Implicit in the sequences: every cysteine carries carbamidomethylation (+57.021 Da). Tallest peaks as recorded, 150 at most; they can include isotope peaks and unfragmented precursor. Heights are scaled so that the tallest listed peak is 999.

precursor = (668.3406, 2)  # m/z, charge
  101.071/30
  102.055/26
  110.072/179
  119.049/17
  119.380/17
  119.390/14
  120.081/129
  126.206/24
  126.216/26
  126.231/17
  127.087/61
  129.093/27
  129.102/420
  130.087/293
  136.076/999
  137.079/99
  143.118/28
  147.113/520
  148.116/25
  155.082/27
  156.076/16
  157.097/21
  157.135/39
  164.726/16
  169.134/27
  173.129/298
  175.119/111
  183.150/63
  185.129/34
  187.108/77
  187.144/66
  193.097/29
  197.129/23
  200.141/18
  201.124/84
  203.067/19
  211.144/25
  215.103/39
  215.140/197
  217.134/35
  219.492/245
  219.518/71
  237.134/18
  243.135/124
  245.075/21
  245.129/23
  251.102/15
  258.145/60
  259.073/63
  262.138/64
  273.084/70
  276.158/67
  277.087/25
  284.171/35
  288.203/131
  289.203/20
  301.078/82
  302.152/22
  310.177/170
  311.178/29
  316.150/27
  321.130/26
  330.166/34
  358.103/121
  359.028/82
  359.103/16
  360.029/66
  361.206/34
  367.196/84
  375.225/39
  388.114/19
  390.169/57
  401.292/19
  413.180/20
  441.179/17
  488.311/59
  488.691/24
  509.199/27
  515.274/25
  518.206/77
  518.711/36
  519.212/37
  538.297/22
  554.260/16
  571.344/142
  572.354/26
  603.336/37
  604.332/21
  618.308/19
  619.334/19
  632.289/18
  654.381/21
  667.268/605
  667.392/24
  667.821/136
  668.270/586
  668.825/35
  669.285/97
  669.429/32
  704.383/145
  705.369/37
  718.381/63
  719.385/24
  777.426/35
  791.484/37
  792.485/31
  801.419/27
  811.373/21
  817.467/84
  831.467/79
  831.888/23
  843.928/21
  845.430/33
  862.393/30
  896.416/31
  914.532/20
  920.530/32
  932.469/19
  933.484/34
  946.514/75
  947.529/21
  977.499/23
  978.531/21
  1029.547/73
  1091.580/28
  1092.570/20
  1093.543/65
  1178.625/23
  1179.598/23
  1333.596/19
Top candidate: IEM(ox)EITDLVEK
Confidence: 0.99
Mods: oxidation on M3 | Molecular formula: C57H98N12O22S | Cleavages seen: 9 of 10 | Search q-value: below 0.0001 | Residues whose order the peaks leave open: I1-E2
Fragment annotation:
147.113 y1
129.102 y1-H2O
130.087 y1-NH3
215.140 a2
704.383 y6
243.135 b2
817.467 y7
946.514 y8
1029.547 y9-CH4SO
276.158 y2
1093.543 y9
258.145 y2-H2O
488.311 y4
390.169 b3
375.225 y3
603.336 y5
519.212 internal EM(ox)EI
330.166 internal ITD
102.055 imm(E)
148.116 y1 13C
632.289 b5

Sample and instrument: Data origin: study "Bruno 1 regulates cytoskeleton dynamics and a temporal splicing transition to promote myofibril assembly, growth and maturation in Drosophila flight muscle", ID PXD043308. The origin of the sample is Drosophila melanogaster. Sample conditions: material: flight muscle. Digestion was done with trypsin. Instrument: Q Exactive HF, HCD.